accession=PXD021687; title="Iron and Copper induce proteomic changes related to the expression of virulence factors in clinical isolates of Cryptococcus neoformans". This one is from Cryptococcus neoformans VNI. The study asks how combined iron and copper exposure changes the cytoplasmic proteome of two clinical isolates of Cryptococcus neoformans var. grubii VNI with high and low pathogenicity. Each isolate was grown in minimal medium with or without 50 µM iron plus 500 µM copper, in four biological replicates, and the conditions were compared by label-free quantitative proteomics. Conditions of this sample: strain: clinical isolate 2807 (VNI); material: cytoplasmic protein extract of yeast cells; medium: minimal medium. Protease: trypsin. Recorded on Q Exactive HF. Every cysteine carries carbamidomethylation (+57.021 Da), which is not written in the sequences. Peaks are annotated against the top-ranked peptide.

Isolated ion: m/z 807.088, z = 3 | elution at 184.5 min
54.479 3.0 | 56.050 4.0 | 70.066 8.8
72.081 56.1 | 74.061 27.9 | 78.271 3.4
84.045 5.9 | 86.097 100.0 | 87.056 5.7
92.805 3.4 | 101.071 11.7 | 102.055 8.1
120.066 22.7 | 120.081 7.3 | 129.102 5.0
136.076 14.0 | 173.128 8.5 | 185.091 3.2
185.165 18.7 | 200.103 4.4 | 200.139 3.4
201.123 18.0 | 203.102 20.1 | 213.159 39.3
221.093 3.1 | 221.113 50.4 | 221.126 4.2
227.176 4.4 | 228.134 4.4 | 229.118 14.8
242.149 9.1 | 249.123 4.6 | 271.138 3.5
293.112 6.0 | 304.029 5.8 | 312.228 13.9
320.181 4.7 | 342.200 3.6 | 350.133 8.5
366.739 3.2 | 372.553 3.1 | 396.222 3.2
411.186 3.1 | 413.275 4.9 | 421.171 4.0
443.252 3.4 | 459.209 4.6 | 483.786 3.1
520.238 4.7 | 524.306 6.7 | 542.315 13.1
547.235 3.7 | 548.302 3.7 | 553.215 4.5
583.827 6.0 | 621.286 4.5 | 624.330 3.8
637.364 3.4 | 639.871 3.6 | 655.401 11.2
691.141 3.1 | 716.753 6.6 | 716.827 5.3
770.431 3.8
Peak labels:
immonium L/I: 86.10
immonium V: 72.08
y2: 221.11
b2: 213.16
immonium T: 74.06
y1: 120.07
y2-H2O: 203.10
a2: 185.17
int(VT): 201.12
int(ID): 229.12
immonium Y: 136.08
b3: 312.23
b5: 542.32
immonium Q: 101.07
b6: 655.40
int(LQ): 242.15
immonium P: 70.07
int(VT-CO): 173.13
int(GYE): 350.13
y1-H2O: 102.06
b5-H2O: 524.31
int(YE): 293.11
immonium E-H2O: 84.05
immonium N: 87.06
b4: 413.28
y3: 320.18
int(TEID): 459.21
int(QA): 200.10
int(IN): 228.13
int(AGYE): 421.17
b7: 770.43
int(QAA): 271.14
int(PINALQ): 637.36
int(IN-CO): 200.14
int(IVTE): 443.25
int(PINA): 396.22
int(GY): 221.09
Candidates:
  VIVTEIDPINALQAAMAGYEVTT: highly likely, 90%
PTMs: none
Chemical formula: C107H175N25O36S
Matched intensity: 83%
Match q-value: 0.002
From protein: Adenosylhomocysteinase (CNAG_00886, J9VRJ9)
Organism: Cryptococcus neoformans
Peptide ends: one end was not made by the enzyme
Residues the ladder does not order: V1-I2, P8-E20